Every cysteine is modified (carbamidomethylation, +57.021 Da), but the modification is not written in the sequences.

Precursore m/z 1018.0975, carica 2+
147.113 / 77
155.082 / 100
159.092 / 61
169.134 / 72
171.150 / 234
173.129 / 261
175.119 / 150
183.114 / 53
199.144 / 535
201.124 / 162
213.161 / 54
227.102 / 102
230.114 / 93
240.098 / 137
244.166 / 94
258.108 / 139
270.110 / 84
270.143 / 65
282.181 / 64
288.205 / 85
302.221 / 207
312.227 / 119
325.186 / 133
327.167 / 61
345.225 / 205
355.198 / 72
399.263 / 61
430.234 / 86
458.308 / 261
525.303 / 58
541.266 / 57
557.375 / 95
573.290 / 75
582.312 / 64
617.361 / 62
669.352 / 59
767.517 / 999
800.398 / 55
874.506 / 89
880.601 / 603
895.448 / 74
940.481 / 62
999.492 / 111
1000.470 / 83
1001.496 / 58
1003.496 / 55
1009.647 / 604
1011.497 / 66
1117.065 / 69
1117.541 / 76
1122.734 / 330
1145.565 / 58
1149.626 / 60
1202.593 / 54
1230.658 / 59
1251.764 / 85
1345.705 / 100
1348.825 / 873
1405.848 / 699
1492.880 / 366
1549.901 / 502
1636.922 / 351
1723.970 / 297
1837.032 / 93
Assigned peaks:
175.119 y1 +R
288.205 y2 +L
345.225 y3 +G
458.308 y4 +L
557.375 y5 +V
767.517 y7 +PL
880.601 y8 +L
1009.647 y9 +E
1122.734 y10 +L
1251.764 y11 +E
1348.825 y12 +P
1405.848 y13 +G
1492.880 y14 +S
1549.901 y15 +G
1636.922 y16 +S
1723.970 y17 +S
1837.032 y18 +L
199.144 b2 +VV
312.227 b3 +L
399.263 b4 +S
525.303 b6-H2O
669.352 b8-H2O
895.448 b10-H2O
171.150 a2
155.082 int. GP
173.129 int. LS-CO
183.114 int. LS-H2O
201.124 int. LS
213.161 int. VL
227.102 int. PE
582.312 int. PELEL
Leading candidate: VVLSSGSGPELELPLVLGLR [0.99]
Modifications: none; Calculated mass: 2034.1725 Da; Precursor error: +3.9 ppm; Matched intensity: 76%; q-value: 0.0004; Neutral mass: 2034.180 Da

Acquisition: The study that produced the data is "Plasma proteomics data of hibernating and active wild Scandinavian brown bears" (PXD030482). Biological source: Ursus arctos arctos. Experimental condition: material: blood plasma (EDTA); extract: 50K MWCO filter permeate. Digestion protease: trypsin. Recorded with HCD fragmentation (instrument: Q Exactive HF).